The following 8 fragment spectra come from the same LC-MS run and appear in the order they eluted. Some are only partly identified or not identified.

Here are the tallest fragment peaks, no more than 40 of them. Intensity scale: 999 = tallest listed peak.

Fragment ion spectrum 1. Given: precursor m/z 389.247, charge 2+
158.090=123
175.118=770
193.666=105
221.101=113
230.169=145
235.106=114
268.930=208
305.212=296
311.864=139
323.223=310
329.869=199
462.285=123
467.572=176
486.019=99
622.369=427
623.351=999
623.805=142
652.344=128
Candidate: no reliable match

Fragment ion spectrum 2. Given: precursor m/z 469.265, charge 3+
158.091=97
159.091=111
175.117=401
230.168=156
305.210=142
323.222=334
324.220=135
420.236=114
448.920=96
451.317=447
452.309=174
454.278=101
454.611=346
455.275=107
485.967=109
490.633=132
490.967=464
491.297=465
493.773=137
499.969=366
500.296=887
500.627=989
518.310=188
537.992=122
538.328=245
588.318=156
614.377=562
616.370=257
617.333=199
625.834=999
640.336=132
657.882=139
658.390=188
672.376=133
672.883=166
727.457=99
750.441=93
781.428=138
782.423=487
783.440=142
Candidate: no peptide assigned

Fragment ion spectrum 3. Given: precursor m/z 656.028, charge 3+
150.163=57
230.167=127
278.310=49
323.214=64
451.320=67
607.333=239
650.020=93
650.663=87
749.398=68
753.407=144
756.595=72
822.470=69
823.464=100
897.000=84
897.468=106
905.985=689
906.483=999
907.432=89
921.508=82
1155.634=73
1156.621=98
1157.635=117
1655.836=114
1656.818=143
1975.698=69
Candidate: not identified

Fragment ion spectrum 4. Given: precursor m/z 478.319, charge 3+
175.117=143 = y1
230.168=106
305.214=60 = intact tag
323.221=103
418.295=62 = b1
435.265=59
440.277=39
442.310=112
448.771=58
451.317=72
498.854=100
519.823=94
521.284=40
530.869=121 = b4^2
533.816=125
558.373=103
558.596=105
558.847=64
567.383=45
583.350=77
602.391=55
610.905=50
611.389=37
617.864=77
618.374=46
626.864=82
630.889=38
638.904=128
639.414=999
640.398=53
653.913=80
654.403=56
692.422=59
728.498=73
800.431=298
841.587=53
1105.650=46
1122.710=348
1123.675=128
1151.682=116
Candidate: [+304.2071]-ILPK[+304.2071]PTR
Est. probability: 35%

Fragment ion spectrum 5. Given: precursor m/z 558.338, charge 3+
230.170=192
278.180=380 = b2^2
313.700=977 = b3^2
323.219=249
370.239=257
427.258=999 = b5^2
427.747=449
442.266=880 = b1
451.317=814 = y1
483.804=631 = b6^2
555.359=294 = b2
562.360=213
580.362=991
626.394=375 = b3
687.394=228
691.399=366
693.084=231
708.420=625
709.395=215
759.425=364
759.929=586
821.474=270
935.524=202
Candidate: [+304.2071]-HIANLLANAK[+304.2071]
Est. probability: 20%
Runners-up: [+304.2071]-HPRELREK[+304.2071] - 15%
More than one peptide fits the precursor and some of the fragments.

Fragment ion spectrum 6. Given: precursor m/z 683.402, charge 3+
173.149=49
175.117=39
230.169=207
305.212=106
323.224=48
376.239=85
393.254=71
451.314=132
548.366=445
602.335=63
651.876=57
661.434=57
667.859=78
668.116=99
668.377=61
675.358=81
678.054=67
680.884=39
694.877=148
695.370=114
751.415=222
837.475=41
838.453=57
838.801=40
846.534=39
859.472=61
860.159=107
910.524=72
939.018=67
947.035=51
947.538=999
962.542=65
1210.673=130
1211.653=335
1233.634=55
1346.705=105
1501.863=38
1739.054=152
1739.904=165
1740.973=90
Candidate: unknown

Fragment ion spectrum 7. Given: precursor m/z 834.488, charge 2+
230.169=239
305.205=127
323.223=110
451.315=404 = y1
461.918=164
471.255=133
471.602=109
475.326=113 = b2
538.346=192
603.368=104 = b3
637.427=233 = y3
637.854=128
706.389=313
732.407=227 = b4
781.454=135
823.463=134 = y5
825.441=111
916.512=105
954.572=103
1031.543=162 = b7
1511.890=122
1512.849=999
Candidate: [+304.2071]-GIQEIADSVK[+304.2071]
Est. probability: 65%
Runners-up: [+304.2071]-GLQEIADSVK[+304.2071] - 10%
These differ only by I and L, which have the same mass.

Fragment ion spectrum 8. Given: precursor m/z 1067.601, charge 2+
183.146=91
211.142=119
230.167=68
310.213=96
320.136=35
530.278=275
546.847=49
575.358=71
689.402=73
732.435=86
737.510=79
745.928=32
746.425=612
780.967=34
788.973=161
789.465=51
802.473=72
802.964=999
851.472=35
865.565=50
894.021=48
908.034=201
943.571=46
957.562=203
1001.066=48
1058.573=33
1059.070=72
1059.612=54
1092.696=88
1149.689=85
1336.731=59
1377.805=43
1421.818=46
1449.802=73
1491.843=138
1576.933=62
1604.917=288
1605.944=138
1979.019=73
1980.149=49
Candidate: unassigned

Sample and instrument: Organisms in this study: Homo sapiens and Bos taurus. The study develops a post-labelling treatment to reverse over-labelling of serine, threonine and tyrosine residues by NHS-ester isobaric (TMT) reagents, aiming to improve identification and quantitation. A BSA/casein digest was treated with methanol, ammonium hydroxide, hydroxylamine or methylamine, and TMTpro-labelled Expi293 human cell peptides were quenched with Tris, hydroxylamine or methylamine, then pooled and phospho-enriched to test compatibility with phosphopeptides. Recorded for this sample: strain: Expi293; material: cell line tryptic peptides; treatment: Tris quench. Cleavage enzyme: trypsin. Fragmentation was carried out by HCD, with Orbitrap Ascend as the instrument.